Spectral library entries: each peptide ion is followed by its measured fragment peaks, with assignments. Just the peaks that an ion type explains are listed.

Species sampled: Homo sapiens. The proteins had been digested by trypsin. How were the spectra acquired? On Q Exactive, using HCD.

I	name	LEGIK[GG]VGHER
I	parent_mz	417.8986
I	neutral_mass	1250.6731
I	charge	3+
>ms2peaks
#1 m/z 102.056, Int. 25 imm(E)
#2 m/z 110.072, Int. 5 imm(H)
#3 m/z 143.118, Int. 38 GI-CO internal
#4 m/z 169.061, Int. 2 EG-H2O internal
#5 m/z 171.113, Int. 7 GI internal
#6 m/z 175.119, Int. 33 y1
#7 m/z 187.071, Int. 5 EG internal
#8 m/z 195.088, Int. 5 GH internal
#9 m/z 215.139, Int. 78 a2
#10 m/z 221.114, Int. 4 y3 2+
#11 m/z 243.134, Int. 21 b2
#12 m/z 249.624, Int. 4 y4 2+
#13 m/z 299.159, Int. 2 y5 2+
#14 m/z 300.156, Int. 8 b3
#15 m/z 304.162, Int. 20 y2
#16 m/z 314.220, Int. 8 K[GG]V-CO internal
#17 m/z 342.213, Int. 10 K[GG]V internal
#18 m/z 356.230, Int. 5 IK[GG] internal
#19 m/z 399.235, Int. 2 K[GG]VG internal
#20 m/z 413.252, Int. 13 GIK[GG] internal
#21 m/z 420.228, Int. 45 y6 2+
#22 m/z 441.221, Int. 14 y3
#23 m/z 476.771, Int. 10 y7 2+
#24 m/z 481.218, Int. 4 y4-NH3
#25 m/z 496.275, Int. 3 y8-H2O 2+
#26 m/z 498.243, Int. 100 y4
#27 m/z 505.282, Int. 21 y8 2+
#28 m/z 512.321, Int. 2 GIK[GG]V internal
#29 m/z 560.798, Int. 14 y9-H2O 2+
#30 m/z 569.805, Int. 4 y9 2+
#31 m/z 580.286, Int. 4 y5-NH3
#32 m/z 597.312, Int. 86 y5
#33 m/z 839.451, Int. 25 y6
//
Certainty: confident

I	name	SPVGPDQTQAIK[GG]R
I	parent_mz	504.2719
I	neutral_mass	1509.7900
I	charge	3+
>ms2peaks
#1 m/z 101.072, Int. 40 imm(Q)
#2 m/z 157.098, Int. 48 a2
#3 m/z 167.082, Int. 8 b2-H2O
#4 m/z 175.119, Int. 40 y1
#5 m/z 185.093, Int. 52 b2
#6 m/z 266.150, Int. 12 b3-H2O
#7 m/z 270.109, Int. 16 GPD internal
#8 m/z 284.161, Int. 22 b3
#9 m/z 301.193, Int. 6 y4 2+
#10 m/z 341.146, Int. 8 PDQ internal
#11 m/z 341.184, Int. 15 b4
#12 m/z 369.181, Int. 7 VGPD internal
#13 m/z 398.168, Int. 7 GPDQ internal
#14 m/z 400.231, Int. 7 y2-NH3
#15 m/z 417.257, Int. 38 y2
#16 m/z 420.227, Int. 5 b5-H2O
#17 m/z 466.231, Int. 9 PVGPD internal
#18 m/z 530.343, Int. 47 y3
#19 m/z 535.254, Int. 6 b6-H2O
#20 m/z 553.264, Int. 18 b6
#21 m/z 576.811, Int. 7 y9-H2O 2+
#22 m/z 585.816, Int. 10 y9 2+
#23 m/z 601.380, Int. 100 y4
#24 m/z 605.322, Int. 5 y10-H2O 2+
#25 m/z 614.327, Int. 6 y10 2+
#26 m/z 663.312, Int. 5 b7-H2O
#27 m/z 681.320, Int. 10 b7
#28 m/z 712.413, Int. 15 y5-NH3
#29 m/z 729.439, Int. 36 y5
#30 m/z 764.359, Int. 10 b8-H2O
#31 m/z 782.367, Int. 5 b8
#32 m/z 830.487, Int. 17 y6
#33 m/z 958.551, Int. 5 y7
//
Certainty: confident